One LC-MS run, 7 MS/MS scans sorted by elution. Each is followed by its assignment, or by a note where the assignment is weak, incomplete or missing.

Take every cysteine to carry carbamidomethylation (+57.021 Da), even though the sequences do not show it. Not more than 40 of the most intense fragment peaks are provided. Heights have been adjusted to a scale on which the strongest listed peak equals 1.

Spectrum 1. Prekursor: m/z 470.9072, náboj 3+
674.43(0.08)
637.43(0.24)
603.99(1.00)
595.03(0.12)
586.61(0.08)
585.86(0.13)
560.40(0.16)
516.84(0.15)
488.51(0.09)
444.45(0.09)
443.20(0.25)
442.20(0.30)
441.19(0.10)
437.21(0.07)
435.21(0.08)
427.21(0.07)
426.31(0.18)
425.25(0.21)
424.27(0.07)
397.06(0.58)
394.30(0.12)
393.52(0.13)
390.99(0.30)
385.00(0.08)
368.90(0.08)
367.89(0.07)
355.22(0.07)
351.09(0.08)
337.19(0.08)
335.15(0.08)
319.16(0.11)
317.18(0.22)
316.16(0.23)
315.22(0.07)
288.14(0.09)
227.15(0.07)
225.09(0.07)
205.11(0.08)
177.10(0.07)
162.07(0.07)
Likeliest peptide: SSHPVEVDVQNAK at M+1
ID confidence: very weak
Measured neutral mass: 1409.700 Da (M+1 peak)
Identified fragments: y6 at 674.43 | b4^2 at 205.11 | b6 at 637.43 | b6^2 at 319.16 | b7^2 at 368.90 | y3-NH3 at 315.22 | y4-H2O at 442.20

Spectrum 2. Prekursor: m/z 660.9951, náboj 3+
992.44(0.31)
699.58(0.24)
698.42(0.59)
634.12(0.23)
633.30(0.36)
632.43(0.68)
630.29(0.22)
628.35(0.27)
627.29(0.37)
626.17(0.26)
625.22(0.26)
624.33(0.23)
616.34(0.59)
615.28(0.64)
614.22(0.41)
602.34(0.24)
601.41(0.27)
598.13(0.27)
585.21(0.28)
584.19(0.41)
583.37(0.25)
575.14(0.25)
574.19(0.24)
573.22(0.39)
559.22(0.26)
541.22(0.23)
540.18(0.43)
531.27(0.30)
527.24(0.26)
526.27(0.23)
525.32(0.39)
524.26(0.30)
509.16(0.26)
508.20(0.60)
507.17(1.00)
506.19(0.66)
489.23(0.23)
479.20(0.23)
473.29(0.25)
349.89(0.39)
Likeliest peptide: LGSLKEQYCSDPQAQVR at M+2
ID confidence: moderate
Measured neutral mass: 1979.963 Da (M+2 peak)
Identified fragments: y4 at 473.29 | y5 at 601.41 | y6 at 698.42 | y6^2 at 349.89 | b9^2 at 540.18 | b10^2 at 584.19 | y5-H2O at 583.37 | y6 13C at 699.58

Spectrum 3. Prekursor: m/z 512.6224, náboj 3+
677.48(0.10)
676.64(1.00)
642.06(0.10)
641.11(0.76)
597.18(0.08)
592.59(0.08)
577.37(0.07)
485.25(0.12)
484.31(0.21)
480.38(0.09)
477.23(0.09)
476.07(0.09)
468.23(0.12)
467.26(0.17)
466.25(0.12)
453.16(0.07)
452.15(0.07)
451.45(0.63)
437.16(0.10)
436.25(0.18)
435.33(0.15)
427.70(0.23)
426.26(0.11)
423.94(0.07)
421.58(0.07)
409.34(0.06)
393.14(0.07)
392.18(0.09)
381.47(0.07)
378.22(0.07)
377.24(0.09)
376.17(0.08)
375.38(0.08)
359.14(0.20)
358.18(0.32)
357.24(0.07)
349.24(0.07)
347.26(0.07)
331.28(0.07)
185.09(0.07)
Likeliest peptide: AIAPN[Deamidated]KLHLSDTVR
ID confidence: strong
Molecular formula: C67H114N20O21 | Measured neutral mass: 1534.845 Da
Identified fragments: y3 at 375.38 | y5 at 577.37 | y10^2 at 592.59 | y11^2 at 641.11 | y11^3 at 427.70 | y12^2 at 676.64 | y12^3 at 451.45 | b2 at 185.09 | b8^2 at 423.94 | b9^2 at 480.38 | y3-NH3 at 358.18

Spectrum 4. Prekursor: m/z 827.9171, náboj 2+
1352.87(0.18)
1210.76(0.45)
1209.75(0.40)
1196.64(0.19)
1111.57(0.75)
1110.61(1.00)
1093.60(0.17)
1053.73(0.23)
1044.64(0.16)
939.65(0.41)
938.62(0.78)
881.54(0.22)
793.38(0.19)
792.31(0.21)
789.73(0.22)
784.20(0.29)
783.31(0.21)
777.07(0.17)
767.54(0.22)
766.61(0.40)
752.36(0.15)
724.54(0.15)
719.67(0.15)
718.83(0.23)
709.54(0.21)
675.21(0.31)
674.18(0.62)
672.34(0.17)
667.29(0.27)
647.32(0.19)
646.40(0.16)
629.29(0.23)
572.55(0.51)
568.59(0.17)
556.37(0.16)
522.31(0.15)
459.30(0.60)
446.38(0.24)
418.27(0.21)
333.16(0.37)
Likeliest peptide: AFNIVGDGN[Deamidated]GHIGVGAR
ID confidence: strong
Molecular formula: C71H111N23O23 | Measured neutral mass: 1653.820 Da
Identified fragments: y5 at 459.30 | y6 at 572.55 | y7 at 709.54 | y8 at 766.61 | y9 at 881.54 | y10 at 938.62 | y11 at 1053.73 | y12 at 1110.61 | y13 at 1209.75 | b3 at 333.16 | b4 at 446.38 | b12 at 1196.64 | b14 at 1352.87 | y12-NH3 at 1093.60 | a4 at 418.27 | y8 13C at 767.54 | y10 13C at 939.65 | y12 13C at 1111.57

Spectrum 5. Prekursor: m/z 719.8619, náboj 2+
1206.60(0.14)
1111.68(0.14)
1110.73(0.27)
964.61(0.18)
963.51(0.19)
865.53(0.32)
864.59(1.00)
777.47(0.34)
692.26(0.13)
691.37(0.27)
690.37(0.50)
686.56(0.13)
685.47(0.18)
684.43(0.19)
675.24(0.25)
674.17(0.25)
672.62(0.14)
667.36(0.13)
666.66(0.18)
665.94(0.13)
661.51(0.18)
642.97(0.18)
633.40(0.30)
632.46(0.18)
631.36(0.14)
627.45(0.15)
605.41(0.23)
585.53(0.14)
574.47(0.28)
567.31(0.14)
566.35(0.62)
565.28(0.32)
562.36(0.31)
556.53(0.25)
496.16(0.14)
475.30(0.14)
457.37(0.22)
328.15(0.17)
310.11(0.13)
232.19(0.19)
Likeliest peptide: EVVFVSSGACGIGR at M+1
ID confidence: very strong
Molecular formula: C61H100N18O20S | Measured neutral mass: 1437.709 Da (M+1 peak)
Identified fragments: y2 at 232.19 | y5 at 562.36 | y6 at 633.40 | y7 at 690.37 | y8 at 777.47 | y9 at 864.59 | y10 at 963.51 | y11 at 1110.73 | y12^2 at 605.41 | b3 at 328.15 | b4 at 475.30 | b5 at 574.47 | b6 at 661.51 | b12 at 1206.60 | b4-H2O at 457.37 | y7 13C at 691.37 | y9 13C at 865.53 | y11 13C at 1111.68

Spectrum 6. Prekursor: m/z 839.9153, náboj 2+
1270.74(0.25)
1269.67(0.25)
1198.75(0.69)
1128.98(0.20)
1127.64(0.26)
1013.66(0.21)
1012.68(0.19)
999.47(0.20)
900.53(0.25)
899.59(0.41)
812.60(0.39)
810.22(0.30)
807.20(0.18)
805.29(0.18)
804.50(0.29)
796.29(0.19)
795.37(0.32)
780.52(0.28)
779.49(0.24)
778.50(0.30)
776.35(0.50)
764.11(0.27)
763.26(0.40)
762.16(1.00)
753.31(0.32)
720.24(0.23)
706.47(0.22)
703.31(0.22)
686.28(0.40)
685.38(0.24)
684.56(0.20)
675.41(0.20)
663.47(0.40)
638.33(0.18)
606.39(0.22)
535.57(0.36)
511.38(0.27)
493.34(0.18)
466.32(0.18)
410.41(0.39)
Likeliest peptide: [Formyl]-GAPGVAADLSHICSPAK
ID confidence: moderate
Measured neutral mass: 1677.816 Da
Identified fragments: y6 at 675.41 | y7 at 812.60 | y8 at 899.59 | y9 at 1012.68 | y10 at 1127.64 | y11 at 1198.75 | y12 at 1269.67 | y15^2 at 762.16 | b5 at 410.41 | b9 at 780.52 | y8 13C at 900.53 | y12 13C at 1270.74

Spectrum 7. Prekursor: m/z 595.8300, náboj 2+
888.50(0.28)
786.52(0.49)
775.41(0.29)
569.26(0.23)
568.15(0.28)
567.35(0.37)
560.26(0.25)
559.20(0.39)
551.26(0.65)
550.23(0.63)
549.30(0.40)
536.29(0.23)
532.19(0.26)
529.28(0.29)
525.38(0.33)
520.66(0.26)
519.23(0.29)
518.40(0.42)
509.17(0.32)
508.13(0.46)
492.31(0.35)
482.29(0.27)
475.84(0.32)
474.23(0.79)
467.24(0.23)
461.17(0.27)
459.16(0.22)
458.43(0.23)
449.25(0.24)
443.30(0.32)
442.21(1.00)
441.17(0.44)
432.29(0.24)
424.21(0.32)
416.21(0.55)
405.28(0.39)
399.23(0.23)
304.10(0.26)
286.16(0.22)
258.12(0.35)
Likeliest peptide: [Formyl]-TGAFSIGLLQR
ID confidence: strong
Molecular formula: C53H87N15O16 | Measured neutral mass: 1189.645 Da
Identified fragments: y3 at 416.21 | y4 at 529.28 | y7 at 786.52 | y8^2 at 467.24 | b3 at 258.12 | b4 at 405.28 | b5 at 492.31 | b8 at 775.41 | b9 at 888.50 | y2-NH3 at 286.16 | y3-NH3 at 399.23 | y8-H2O^2 at 458.43 | b5-H2O at 474.23

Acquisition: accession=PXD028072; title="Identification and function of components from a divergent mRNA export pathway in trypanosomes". Species: Trypanosoma cruzi Dm28c. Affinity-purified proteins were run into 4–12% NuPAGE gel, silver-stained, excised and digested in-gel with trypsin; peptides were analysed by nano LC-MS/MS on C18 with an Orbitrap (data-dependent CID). Recorded for this sample: strain: Dm28c; genotype: wild type. The proteins underwent trypsin digestion. The instrument used was LTQ Orbitrap XL ETD. Fragment tolerance: 0.5 m/z.